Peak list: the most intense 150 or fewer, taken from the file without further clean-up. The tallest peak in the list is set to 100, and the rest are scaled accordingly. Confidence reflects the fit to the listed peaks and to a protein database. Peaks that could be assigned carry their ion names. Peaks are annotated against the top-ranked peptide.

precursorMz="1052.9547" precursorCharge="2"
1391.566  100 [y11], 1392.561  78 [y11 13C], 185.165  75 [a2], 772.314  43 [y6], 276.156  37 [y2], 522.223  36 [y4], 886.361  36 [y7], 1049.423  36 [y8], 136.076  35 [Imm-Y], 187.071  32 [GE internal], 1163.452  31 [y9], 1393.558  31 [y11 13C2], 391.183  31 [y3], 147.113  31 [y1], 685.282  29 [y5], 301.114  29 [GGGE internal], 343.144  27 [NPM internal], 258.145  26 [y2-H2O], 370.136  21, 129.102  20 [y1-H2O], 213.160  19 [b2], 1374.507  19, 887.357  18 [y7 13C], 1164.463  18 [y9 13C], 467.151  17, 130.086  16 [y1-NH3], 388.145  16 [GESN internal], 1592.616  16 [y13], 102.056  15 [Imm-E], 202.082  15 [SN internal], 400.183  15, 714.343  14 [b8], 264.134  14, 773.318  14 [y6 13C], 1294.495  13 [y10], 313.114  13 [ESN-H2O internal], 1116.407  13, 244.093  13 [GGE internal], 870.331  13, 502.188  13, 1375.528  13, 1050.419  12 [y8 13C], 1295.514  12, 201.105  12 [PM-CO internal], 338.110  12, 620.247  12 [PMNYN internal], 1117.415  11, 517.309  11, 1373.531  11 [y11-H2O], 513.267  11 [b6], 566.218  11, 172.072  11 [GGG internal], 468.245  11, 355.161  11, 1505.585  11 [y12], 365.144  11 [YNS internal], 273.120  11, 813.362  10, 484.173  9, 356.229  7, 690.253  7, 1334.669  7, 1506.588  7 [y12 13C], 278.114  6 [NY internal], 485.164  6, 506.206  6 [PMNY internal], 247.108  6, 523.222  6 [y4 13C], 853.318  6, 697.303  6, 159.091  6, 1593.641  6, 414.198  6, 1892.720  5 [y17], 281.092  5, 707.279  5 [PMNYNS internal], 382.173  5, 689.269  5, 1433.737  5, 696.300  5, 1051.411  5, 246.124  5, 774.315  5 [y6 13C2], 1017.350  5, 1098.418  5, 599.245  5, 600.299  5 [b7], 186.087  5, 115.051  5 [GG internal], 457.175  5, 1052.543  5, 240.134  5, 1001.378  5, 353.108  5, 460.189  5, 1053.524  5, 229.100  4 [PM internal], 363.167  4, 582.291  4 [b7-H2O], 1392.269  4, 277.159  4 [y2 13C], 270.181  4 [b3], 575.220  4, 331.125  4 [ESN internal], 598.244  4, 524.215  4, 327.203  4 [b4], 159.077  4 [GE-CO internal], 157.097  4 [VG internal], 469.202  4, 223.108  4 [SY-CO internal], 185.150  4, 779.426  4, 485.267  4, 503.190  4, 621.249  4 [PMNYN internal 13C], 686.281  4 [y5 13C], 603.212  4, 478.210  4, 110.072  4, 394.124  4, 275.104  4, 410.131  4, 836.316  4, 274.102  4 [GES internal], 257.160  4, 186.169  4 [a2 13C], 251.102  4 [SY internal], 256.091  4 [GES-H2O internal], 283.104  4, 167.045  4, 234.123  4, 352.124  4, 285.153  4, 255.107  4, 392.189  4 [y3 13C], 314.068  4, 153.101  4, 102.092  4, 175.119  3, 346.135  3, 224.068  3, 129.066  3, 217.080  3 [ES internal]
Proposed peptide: LVGGGESNPMNYNSYMDEK
Assignment confidence: 0.99
Mods: none | Formula: C88H133N23O33S2 | Error: +3.4 ppm | Cleavages seen: 16 of 18 | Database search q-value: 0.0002 | From protein: Friend leukemia integration 1 transcription factor (FLI1, Q01543) | Protein's organism: Homo sapiens | Precursor neutral mass: 2103.895 Da

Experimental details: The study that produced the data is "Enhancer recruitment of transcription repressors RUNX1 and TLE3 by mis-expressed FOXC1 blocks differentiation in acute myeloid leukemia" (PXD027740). Organism of origin: Homo sapiens. Sample details: strain: Fujioka; material: cultured cells, crosslinked nuclear lysate; clinical group: acute myeloid leukemia; treatment: FOXC1 antibody pull-down; extract: RIME immunoprecipitate. The proteins had been digested by trypsin. Fragmentation: HCD; instrument: Q Exactive.